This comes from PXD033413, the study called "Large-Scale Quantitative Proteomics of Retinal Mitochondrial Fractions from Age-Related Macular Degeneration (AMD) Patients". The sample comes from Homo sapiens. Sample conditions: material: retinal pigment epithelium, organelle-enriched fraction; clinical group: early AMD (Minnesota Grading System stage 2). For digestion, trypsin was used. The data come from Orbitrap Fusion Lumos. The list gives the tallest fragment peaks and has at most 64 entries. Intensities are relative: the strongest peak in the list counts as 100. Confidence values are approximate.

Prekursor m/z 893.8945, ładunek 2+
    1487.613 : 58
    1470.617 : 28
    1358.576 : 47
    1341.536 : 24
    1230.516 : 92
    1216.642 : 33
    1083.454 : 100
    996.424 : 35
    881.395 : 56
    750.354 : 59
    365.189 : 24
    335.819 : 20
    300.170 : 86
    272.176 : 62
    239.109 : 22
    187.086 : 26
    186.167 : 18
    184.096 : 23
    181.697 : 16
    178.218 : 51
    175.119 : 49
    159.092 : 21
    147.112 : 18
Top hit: LWEQFSDMGFQQDR, 99%
Modified residues: none | Chemical formula: C79H111N21O25S | Theoretical neutral mass: 1785.7781 Da | Precursor mass error: -2.0 ppm | Explained intensity: 74% | Bonds covered: 8 of 13 | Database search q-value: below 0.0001 | Protein: Ubiquitin-associated protein 1-like (UBAP1L, F5GYI3) | Protein's organism: Homo sapiens | Precursor neutral mass: 1785.774 Da | Residues whose order the peaks leave open: L1-W2, G9-D13
Ion assignments:
159.092: W immonium
175.119: y(1)
272.176: a(2)
300.170: b(2)
750.354: y(6)
881.395: y(7)
996.424: y(8)
1083.454: y(9)
1230.516: y(10)
1341.536: y(11)-NH3
1358.576: y(11)
1470.617: y(12)-NH3
1487.613: y(12)